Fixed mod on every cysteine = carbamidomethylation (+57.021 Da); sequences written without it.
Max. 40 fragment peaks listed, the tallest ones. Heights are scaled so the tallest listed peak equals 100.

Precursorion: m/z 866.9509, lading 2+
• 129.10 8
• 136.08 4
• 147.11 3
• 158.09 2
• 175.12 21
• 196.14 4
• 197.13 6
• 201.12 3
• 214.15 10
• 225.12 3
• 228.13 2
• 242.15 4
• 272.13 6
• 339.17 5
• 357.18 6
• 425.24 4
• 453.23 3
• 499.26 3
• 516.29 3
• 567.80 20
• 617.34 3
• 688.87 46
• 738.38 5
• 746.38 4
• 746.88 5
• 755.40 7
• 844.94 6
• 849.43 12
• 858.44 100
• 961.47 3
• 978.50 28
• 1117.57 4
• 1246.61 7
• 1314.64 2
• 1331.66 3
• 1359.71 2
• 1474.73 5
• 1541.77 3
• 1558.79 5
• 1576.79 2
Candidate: unassigned
Measured neutral mass: 1731.887 Da

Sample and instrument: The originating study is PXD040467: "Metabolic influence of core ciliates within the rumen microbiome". The sample was obtained from Bos taurus. Sample conditions: material: rumen fluid; extract: SDS lysate, in-gel tryptic digest. Digest: trypsin. MS used: Q Exactive HF.